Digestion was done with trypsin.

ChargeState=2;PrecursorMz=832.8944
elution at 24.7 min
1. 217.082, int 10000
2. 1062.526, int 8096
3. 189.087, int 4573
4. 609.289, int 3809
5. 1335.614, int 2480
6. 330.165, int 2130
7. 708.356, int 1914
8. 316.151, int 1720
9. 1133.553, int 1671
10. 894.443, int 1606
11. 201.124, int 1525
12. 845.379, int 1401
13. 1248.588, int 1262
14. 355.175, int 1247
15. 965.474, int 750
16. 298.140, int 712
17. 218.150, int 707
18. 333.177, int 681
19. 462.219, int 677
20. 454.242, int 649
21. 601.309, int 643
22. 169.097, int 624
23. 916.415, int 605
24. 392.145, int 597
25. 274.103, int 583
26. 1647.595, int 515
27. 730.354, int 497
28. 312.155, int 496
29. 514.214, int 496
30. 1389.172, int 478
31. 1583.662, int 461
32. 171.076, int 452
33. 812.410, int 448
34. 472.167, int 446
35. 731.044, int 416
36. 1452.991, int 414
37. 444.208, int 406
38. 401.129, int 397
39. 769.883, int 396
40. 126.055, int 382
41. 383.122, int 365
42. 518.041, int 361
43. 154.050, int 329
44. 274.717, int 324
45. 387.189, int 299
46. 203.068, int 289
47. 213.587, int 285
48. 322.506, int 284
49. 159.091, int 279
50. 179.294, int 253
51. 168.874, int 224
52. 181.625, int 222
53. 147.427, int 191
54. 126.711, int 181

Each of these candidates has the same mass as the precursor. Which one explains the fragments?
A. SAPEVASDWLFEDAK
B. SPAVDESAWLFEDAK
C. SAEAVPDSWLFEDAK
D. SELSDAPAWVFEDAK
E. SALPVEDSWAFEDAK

Answer: D
For the b and y ions, the match counts are 4 for A, 4 for B, 4 for C, 13 for D and 4 for E.

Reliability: 99%
Fragment ions:
- immonium W, 159.091
- int AP, 169.097
- a2, 189.087
- y2-NH3, 201.124
- int SD, 203.068
- b2, 217.082
- y2, 218.150
- int SDA, 274.103
- b3-H2O, 312.155
- y3-NH3, 316.151
- b3, 330.165
- y3, 333.177
- int PAW, 355.175
- int LSDA, 387.189
- int FED, 392.145
- y4-H2O, 444.208
- int PAWV, 454.242
- y4, 462.219
- b5-H2O, 514.214
- int PAWVF, 601.309
- y5, 609.289
- y6, 708.356
- int PAWVFE, 730.354
- y7, 894.443
- y8, 965.474
- y9, 1062.526
- y10, 1133.553
- y11, 1248.588
- y12, 1335.614